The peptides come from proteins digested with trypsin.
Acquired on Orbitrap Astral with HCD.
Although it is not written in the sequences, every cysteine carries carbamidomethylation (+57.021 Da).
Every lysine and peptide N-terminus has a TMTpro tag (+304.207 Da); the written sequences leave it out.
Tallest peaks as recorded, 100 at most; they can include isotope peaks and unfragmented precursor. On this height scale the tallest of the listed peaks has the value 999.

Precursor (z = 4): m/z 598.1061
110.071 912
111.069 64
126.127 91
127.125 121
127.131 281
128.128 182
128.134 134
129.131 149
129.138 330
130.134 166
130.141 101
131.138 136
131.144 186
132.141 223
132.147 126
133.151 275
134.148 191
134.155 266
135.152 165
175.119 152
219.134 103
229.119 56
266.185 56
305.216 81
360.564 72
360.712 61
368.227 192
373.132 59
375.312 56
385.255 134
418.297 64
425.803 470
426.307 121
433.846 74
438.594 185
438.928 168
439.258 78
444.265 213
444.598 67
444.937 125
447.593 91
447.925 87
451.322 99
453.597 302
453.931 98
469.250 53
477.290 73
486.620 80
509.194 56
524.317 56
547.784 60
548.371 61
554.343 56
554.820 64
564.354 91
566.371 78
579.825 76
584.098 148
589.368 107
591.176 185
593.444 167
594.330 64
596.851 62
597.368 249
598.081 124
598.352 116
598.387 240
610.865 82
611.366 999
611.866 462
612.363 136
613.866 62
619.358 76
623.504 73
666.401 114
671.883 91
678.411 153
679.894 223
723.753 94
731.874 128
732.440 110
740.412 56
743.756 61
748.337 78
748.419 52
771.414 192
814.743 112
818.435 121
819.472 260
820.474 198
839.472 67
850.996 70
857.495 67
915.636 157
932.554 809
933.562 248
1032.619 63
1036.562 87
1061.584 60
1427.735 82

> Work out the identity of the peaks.
Imm-H 110.07 | reporter 126.13 | reporter 127.13 | reporter 127.13 | reporter 128.13 | reporter 128.13 | reporter 129.13 | reporter 129.14 | reporter 130.13 | reporter 130.14 | reporter 131.14 | reporter 131.14 | reporter 132.14 | reporter 132.15 | reporter 133.15 | reporter 134.15 | reporter 134.16 | reporter 135.15 | y1 175.12 | whole tag 305.22 | y3-NH3 368.23 | y3 385.26 | b1 418.30 | b2++ 425.80 | b2++ 13C 426.31 | b6+++ 453.60 | b6+++ 13C 453.93 | b7+++ 486.62 | int. PCNH 509.19 | b8+++ 524.32 | b4++ 554.34 | b5++ 611.37 | b5++ 13C 611.87 | b5++ 13C2 612.36 | y5 619.36 | b6++ 679.89 | y6 732.44 | y7 819.47 | y7 13C 820.47 | y8 932.55 | y8 13C 933.56

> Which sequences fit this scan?
IKPCNHVLSLSFPIR - 0.99

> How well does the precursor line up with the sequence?
Error in ppm: -0.3 (calculated m/z 598.1063).

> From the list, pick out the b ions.
b1, b2, b4, b5, b6, b7 and b8.